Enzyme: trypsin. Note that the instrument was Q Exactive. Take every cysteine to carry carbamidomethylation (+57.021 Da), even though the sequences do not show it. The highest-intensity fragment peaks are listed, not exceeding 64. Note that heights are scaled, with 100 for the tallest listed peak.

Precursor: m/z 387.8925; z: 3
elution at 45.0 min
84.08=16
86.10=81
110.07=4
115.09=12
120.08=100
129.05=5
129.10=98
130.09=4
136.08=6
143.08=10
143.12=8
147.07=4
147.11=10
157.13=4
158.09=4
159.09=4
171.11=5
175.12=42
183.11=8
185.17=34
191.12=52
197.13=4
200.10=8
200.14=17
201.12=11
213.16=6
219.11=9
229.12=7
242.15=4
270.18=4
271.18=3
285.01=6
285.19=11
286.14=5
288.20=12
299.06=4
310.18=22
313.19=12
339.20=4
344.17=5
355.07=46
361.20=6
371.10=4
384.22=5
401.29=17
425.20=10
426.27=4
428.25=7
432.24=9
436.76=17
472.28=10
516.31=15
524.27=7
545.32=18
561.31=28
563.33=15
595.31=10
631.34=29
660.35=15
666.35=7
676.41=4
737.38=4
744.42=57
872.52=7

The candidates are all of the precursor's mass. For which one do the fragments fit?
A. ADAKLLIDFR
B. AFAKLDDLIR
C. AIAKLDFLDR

It is B, AFAKLDDLIR.

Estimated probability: 0.99
Fragment annotation: imm. F 120.08, imm. L/I 86.10, y6+ 744.42, a2+ 191.12, y1+ 175.12, y5+ 631.34, y3+ 401.29, internal AK 200.14, y7++ 436.76, imm. K-NH3 84.08, y4+ 516.31, y2+ 288.20, internal LD-CO 201.12, y8++ 472.28, b2+ 219.11, internal LD 229.12, y7-NH3++ 428.25, y7+ 872.52, y1-NH3+ 158.09, y2-NH3+ 271.18